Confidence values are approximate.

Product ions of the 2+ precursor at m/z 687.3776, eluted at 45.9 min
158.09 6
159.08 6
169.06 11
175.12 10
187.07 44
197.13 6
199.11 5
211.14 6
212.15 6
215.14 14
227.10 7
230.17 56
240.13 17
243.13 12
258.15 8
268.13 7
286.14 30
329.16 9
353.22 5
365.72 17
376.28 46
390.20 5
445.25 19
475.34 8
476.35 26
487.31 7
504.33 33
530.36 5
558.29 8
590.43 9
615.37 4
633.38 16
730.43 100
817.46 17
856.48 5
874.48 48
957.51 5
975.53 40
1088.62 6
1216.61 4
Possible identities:
1) EGVLTGSPEQK(tmt): 0.99
Modified residues: a TMT 6/10/11-plex tag on K11 | Chemical formula: C56[13C]4H101N14[15N]O21 | Calculated mass: 1372.7401 Da | Intensity explained: 75% | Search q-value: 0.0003 | Protein: Stalled ribosome sensor GCN1 (GCN1, Q92616) | Species: Homo sapiens | Neutral mass: 1372.741 Da | Order taken from the database: E1-G2
Interpreted peaks:
ion	m/z
a2	159.08
b2-H2O	169.06
b2	187.07
int. LT-H2O	197.13
int. PE-CO	199.11
int. LT	215.14
int. PE	227.10
cleaved tag	230.17
a3	258.15
b3-H2O	268.13
b3	286.14
y1	376.28
y2-NH3	487.31
y2	504.33
y3-H2O	615.37
y3	633.38
y4	730.43
y5	817.46
y6-H2O	856.48
y6	874.48
y7-H2O	957.51
y7	975.53
y8	1088.62

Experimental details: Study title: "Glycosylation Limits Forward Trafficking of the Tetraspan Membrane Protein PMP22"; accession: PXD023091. The sample is from Homo sapiens. Sample conditions: strain: HEK293; material: cell lysate; treatment: anti-myc co-immunoprecipitation (PMP22 bait); extract: anti-myc immunoprecipitate; method: TMT 6-plex, MudPIT LC-MS/MS. Proteolysis was carried out with trypsin. Fragmentation method: HCD.